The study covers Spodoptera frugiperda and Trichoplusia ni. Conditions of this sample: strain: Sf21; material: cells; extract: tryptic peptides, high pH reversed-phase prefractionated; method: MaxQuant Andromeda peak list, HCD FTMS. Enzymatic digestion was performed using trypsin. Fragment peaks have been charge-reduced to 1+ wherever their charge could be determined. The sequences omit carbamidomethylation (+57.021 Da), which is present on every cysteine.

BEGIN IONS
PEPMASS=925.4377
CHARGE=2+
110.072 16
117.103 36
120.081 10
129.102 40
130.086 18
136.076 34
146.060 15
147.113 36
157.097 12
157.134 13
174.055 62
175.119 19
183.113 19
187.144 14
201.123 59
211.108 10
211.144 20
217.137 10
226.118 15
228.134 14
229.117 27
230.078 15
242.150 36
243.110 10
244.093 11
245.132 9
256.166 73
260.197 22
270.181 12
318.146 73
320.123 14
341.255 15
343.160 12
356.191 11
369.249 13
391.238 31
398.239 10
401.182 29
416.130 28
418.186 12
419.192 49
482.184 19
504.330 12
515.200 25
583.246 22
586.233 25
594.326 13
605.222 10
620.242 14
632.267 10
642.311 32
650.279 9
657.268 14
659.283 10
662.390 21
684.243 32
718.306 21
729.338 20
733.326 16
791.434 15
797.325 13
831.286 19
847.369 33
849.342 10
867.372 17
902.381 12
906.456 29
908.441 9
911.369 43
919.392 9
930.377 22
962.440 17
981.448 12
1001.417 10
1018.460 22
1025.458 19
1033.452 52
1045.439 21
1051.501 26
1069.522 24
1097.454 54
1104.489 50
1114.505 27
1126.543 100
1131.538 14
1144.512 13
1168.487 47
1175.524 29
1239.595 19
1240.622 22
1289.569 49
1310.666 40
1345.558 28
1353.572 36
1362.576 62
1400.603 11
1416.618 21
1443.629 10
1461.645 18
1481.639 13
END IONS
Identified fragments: 175.12 (y1 +R), 482.18 (y3 +M[Oxidation]C), 684.24 (y5 +SD), 797.33 (y6 +L), 911.37 (y7 +N), 1097.45 (y8 +W), 1168.49 (y9 +A), 1353.57 (y11 +NA), 1481.64 (y12 +Q), 157.10 (b2 +VG), 256.17 (b3 +V), 369.25 (b4 +L), 418.19 (y3-CH4SO), 620.24 (y5-CH4SO), 733.33 (y6-CH4SO), 847.37 (y7-CH4SO), 1033.45 (y8-CH4SO), 1104.49 (y9-CH4SO), 1175.52 (y10-CH4SO), 1289.57 (y11-CH4SO), 594.33 (b6-NH3), 129.10 (a2), 341.26 (a4)
Likeliest peptide: VGVLQNAAWNLSDM[Oxidation]CR
Estimated probability: 99%
Elemental formula: C77H124N24O25S2
Error: -0.1 ppm
Matched intensity: 29%
Bond coverage: 11 of 15
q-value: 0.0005
Stretches of unproven order: V1-G2, N6-A7, S12-D13, M14-C15